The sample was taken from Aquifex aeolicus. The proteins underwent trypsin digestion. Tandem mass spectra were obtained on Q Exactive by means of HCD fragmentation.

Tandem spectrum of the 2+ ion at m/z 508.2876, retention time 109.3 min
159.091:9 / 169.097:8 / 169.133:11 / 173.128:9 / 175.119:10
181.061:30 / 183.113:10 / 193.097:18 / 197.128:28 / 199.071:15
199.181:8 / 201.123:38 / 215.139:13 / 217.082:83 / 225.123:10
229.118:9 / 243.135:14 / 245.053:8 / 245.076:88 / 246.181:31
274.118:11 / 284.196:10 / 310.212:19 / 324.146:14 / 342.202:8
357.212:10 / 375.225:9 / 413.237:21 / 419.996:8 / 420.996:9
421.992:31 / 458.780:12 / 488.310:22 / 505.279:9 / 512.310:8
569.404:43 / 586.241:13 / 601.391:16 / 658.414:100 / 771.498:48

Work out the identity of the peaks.
y2 +VK = 246.181 | y3 +E = 375.225 | y4 +L = 488.310 | y5 +L = 601.391 | y6 +G = 658.414 | y7 +I = 771.498 | b2 +DE = 245.076 | y3-H2O = 357.212 | a2 = 217.082 | int(EV-CO) = 201.123 | int(EI-CO) = 215.139 | int(EI-H2O) = 225.123 | int(EV) = 229.118 | int(EI) = 243.135 | int(IGL) = 284.196 | int(LEV) = 342.202 | int(EIGL) = 413.237

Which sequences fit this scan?
DEIGLLEVK
Match probability: 0.99

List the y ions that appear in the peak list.
y2, y3, y4, y5, y6 and y7.